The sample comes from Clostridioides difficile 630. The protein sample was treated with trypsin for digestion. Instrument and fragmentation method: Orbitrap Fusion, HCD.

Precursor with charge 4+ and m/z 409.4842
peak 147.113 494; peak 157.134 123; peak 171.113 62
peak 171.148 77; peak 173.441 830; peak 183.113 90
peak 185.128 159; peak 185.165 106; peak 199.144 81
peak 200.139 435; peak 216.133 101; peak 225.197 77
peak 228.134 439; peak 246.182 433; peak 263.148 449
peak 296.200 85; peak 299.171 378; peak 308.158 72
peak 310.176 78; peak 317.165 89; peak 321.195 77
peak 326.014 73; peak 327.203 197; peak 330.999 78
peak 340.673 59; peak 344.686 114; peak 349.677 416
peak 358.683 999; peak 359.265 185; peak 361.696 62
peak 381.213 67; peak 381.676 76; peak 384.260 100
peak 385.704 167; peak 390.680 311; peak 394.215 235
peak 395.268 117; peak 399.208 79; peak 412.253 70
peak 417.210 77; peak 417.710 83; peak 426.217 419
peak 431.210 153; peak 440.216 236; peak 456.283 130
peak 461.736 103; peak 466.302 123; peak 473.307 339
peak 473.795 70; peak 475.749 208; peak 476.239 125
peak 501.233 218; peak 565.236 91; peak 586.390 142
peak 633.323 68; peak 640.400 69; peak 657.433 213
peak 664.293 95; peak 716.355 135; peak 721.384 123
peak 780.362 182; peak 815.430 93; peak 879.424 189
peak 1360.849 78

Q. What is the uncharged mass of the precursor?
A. It comes to 1633.908 Da, via (m/z − 1.00728) × 4.

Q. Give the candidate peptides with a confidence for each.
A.
1) SKKDSSM[Oxidation]VVALNLVK: 0.99

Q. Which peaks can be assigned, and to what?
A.
y1	147.113
b2	216.133
y2	246.182
internal-ALN	299.171
b6-H2O²⁺	308.158
b6²⁺	317.165
b3-NH3	327.203
y3	359.265
b7-H2O²⁺	381.676
b7²⁺	390.680
internal-ALNL	412.253
b12³⁺	426.217
b8-H2O²⁺	431.210
b8²⁺	440.216
y4-NH3	456.283
y4	473.307
y5	586.390
b6	633.323
y6-NH3	640.400
y6	657.433
b7-CH4SO	716.355
b7	780.362
b8-CH4SO	815.430
b8	879.424

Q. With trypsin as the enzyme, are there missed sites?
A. 2 in total, after K2 and K3.

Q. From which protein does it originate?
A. Phosphate acyltransferase (plsX, Q18B41), residues 76 to 90.

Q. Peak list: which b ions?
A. b2, b6, b7, b8 and b12.

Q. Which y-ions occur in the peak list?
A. y1, y2, y3, y4, y5 and y6.